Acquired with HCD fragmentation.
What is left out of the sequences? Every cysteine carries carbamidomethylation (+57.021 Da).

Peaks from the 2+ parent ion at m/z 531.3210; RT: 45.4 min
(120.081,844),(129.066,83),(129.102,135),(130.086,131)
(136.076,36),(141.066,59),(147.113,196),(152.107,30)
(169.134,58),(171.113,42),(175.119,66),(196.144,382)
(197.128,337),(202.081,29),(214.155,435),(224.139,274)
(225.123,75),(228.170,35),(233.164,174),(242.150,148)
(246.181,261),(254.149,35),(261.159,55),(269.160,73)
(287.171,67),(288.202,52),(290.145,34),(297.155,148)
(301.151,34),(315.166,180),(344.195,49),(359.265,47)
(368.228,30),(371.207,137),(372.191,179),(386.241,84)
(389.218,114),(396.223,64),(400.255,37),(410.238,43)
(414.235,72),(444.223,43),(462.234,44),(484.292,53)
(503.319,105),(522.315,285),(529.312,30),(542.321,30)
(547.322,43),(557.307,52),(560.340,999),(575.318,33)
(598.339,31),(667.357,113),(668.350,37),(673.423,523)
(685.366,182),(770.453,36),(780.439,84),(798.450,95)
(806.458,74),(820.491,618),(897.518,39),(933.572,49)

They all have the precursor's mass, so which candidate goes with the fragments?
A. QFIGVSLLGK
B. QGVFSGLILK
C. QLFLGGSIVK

Choice C (QLFLGGSIVK). b and y ions that find a matching peak: 4 for A, 2 for B and 10 for C.

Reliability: 99%
Fragment assignments: 120.081 immonium F, 129.102 y1-18, 130.086 y1-17, 147.113 y1, 171.113 LG internal, 202.081 GGS internal, 214.155 a2, 224.139 b2-18, 225.123 b2-17, 228.170 y2-18, 233.164 LF-28 internal, 242.150 b2, 246.181 y2, 261.159 LF internal, 315.166 LGGS internal, 359.265 y3, 371.207 b3-18, 372.191 b3-17, 389.218 b3, 484.292 b4-18, 503.319 y5, 522.315 parent-18(2+), 560.340 y6, 598.339 b6-18, 673.423 y7, 685.366 b7-18, 798.450 b8-18, 820.491 y8, 897.518 b9-18, 933.572 y9